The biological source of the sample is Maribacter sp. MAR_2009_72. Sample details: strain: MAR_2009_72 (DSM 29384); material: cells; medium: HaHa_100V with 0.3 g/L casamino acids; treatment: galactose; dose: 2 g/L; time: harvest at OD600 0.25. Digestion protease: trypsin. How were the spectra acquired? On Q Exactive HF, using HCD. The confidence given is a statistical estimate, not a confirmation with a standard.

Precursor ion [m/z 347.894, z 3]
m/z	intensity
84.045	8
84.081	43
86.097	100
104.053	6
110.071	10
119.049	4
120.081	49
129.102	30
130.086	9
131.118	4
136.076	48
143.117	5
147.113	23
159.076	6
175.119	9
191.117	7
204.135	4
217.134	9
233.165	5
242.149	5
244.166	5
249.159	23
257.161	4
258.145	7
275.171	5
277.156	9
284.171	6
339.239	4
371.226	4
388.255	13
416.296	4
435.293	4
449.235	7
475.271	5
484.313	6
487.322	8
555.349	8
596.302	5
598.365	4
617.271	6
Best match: KIELAVLQK
How sure: 99%
Chemical formula: C48H88N12O13
Cleavages seen: 6 of 8
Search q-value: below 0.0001
Neutral mass: 1040.660 Da
Stretches of unproven order: K1-E3
Peak annotations: 84.045 [Imm-E-18]; 84.081 [Imm-K-17]; 86.097 [Imm-L/I]; 129.102 [y1-18]; 130.086 [y1-17]; 147.113 [y1]; 244.166 [y4^2]; 257.161 [y2-18]; 258.145 [y2-17]; 275.171 [y2]; 371.226 [b3]; 388.255 [y3]; 484.313 [b4]; 487.322 [y4]; 555.349 [b5]